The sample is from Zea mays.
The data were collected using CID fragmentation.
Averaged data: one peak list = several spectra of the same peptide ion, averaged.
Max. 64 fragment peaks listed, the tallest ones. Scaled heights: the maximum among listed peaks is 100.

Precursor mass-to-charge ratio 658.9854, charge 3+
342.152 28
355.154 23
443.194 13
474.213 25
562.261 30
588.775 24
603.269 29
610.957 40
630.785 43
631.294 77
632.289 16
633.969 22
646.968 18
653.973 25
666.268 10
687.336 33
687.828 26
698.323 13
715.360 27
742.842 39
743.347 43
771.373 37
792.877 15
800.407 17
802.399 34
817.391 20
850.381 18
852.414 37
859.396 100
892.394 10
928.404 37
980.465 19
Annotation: y(16)++ (859.396), b(13)++ (631.294), y(12)++ (630.785), y(14)-NH3++ iso1 (743.347), y(17)+++ (610.957), y(14)-NH3++ (742.842), y(7) (771.373), b(8) (852.414), y(13)++ (687.336), y(11)++ (562.261), y(2) (342.152), b(7) (715.360), y(13)++ iso1 (687.828), b(5) (474.213), b(4)-H2O (355.154), b(17)++ (817.391), b(10) (980.465), y(16)-H2O++ (850.381), y(15)-H2O++ (792.877), y(3) (443.194), b(7)-NH3 (698.323), b(9)-NH3 (892.394)
Top candidate: GSLDTQLHGASHGSALTWH (99%)
PTMs: none; Explained intensity: 76%; Stretches of unproven order: G1-S2, D4-T5, G9-A10, S11-H12, S14-L16, W18-H19